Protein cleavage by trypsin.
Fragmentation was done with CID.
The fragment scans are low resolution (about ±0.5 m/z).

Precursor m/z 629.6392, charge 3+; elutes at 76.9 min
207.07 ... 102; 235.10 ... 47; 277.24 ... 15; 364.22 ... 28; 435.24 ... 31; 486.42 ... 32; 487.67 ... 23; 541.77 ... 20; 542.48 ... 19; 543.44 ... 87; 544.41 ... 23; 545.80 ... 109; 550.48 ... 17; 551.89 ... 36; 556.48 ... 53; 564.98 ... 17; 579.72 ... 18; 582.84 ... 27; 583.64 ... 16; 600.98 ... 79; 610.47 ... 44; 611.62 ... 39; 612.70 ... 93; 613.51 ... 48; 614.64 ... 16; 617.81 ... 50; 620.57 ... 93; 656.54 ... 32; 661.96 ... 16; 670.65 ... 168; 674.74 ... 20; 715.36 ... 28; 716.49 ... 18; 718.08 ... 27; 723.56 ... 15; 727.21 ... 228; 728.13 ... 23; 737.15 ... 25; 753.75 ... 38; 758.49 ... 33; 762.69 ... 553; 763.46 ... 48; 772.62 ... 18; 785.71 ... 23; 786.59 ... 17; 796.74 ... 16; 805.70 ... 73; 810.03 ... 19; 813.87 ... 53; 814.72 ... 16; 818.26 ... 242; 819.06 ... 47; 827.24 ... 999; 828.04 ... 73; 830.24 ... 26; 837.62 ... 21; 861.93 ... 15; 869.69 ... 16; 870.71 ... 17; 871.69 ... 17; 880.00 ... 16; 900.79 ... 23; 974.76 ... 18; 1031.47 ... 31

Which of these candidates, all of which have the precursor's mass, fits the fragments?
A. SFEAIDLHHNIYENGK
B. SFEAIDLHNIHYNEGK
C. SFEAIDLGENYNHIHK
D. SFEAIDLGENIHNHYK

A, which is SFEAIDLHHNIYENGK. Matched b and y ions stand at 18 for A, 14 for B, 11 for C and 11 for D.

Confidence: 0.99
Ion assignments:
207.07  a2
235.10  b2
364.22  b3
435.24  b4
487.67  y8²⁺
545.80  y14-H2O³⁺
582.84  b10²⁺
610.47  y5
612.70  y10²⁺
670.65  y11²⁺
727.21  y12²⁺
762.69  y13²⁺
818.26  y14-H2O²⁺ or y14-NH3²⁺
827.24  y14²⁺